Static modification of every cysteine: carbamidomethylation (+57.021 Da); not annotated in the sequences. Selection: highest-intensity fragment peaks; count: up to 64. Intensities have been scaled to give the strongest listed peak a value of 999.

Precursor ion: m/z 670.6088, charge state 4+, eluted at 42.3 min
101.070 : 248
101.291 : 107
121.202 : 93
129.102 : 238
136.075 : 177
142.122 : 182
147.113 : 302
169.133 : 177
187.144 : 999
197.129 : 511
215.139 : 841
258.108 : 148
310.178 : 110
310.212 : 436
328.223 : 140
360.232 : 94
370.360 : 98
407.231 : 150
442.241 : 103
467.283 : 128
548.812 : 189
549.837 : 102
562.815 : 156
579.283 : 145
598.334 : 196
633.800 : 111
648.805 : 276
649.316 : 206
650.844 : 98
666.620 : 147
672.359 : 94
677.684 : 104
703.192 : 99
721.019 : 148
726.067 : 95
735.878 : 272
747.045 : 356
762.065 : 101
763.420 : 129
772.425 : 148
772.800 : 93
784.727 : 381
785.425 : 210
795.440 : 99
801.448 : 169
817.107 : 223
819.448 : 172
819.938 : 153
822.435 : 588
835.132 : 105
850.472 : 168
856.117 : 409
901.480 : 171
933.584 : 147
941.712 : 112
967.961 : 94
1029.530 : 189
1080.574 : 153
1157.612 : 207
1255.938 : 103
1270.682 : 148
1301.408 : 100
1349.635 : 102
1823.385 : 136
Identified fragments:
- 147.11: y1 +K
- 407.23: y3 +LM(ox)
- 579.28: y9^2
- 735.88: y12^2 +EAL
- 747.05: y18^3
- 784.73: y19^3 +L
- 822.44: y20^3 +L
- 856.12: y21^3 +T
- 215.14: b2 +LT
- 328.22: b3 +L
- 548.81: b9^2
- 129.10: y1-18
- 197.13: b2-18
- 310.21: b3-18
- 187.14: a2
- 258.11: int. QE
- 101.07: imm. Q
Best candidate: LTLLQRDQQLEALQQEHLDLM(ox)K - 0.90
Modified residues: oxidation on M21 | Matched intensity: 49% | Bond coverage: 9 of 21 | Protein match: Golgin subfamily A member 3 (GOLGA3, Q08378) | Measured neutral mass: 2678.406 Da

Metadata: Sample source (organism): Homo sapiens. Proteins were cut into peptides with trypsin. MS2 fragmentation method: HCD.